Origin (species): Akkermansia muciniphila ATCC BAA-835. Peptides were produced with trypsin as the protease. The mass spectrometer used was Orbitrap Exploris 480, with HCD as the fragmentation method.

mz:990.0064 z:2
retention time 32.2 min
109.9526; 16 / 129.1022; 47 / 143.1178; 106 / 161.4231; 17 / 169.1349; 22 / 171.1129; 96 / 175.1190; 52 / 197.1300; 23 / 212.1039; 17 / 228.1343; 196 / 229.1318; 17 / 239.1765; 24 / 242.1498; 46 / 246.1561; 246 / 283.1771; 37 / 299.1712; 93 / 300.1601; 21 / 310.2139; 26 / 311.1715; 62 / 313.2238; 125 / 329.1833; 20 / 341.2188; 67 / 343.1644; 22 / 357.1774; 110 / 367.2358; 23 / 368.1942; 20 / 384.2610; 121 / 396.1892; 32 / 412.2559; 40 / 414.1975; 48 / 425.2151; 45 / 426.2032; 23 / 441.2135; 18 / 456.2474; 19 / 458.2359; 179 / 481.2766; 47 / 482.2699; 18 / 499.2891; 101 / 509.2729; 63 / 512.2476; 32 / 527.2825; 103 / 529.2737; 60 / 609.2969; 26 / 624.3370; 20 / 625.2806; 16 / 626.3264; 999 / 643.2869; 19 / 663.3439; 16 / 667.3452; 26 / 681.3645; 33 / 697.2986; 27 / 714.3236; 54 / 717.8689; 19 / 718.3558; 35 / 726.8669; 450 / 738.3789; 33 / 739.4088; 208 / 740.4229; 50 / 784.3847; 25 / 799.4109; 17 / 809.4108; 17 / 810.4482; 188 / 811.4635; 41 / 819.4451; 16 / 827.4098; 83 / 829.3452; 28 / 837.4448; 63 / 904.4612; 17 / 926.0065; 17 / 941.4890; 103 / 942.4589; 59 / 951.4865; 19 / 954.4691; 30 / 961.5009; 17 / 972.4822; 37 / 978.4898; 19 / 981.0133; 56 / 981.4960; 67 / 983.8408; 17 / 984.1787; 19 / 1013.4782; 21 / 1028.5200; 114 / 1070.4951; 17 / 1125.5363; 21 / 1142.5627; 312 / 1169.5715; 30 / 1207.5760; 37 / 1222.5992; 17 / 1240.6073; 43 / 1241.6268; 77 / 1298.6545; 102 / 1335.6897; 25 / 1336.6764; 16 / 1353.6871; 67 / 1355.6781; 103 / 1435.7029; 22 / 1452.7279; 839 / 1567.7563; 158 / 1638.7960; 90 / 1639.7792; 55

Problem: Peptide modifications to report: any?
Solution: Modifications to report: none.

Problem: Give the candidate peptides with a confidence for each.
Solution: GIGLADPGGVNSMALPAPDAR
Chance of being right: 99%

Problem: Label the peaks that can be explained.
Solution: 143.12 is a2 | 171.11 is b2 | 175.12 is y1 | 212.10 is internal PGG | 228.13 is b3 | 229.13 is y2-NH3 | 242.15 is internal GLA | 246.16 is y2 | 311.17 is internal PGGV | 313.22 is a4 | 341.22 is b4 | 357.18 is internal GLAD | 384.26 is a5 | 412.26 is b5 | 425.22 is internal PGGVN | 441.21 is y4-NH3 | 458.24 is y4 | 499.29 is a6 | 509.27 is b6-H2O | 512.25 is y5-NH3 | 527.28 is b6 | 529.27 is y5 | 609.30 is y6-NH3 | 624.34 is b7 | 626.33 is y6 | 663.34 is b8-H2O | 717.87 is y15-H2O^2 | 718.36 is y15-NH3^2 | 726.87 is y15^2 | 738.38 is b9 | 739.41 is y7 | 784.38 is y16^2 | 810.45 is y8 | 837.44 is b10 | 941.49 is y9 | 951.49 is b11 | 961.50 is y20^2 | 981.50 is parent-NH3^2 | 1028.52 is y10 | 1125.54 is y11-NH3 | 1142.56 is y11 | 1169.57 is b13 | 1222.60 is b14-H2O | 1240.61 is b14 | 1241.63 is y12 | 1298.65 is y13 | 1353.69 is b15 | 1355.68 is y14 | 1435.70 is y15-NH3 | 1452.73 is y15 | 1567.76 is y16 | 1638.80 is y17

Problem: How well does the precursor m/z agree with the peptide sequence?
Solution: The theoretical value, m/z 990.0044, yields a relative error of +2.0 ppm.

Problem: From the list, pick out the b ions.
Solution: b2, b3, b4, b5, b6, b7, b9, b10, b11, b13, b14 and b15.

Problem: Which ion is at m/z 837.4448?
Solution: Assignment for m/z 837.4448: b10, i.e. the first 10 residues (GIGLADPGGV), charge 1+.

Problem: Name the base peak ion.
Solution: m/z 626.3264 is due to y6, that is, the last 6 residues (PAPDAR), charge 1+.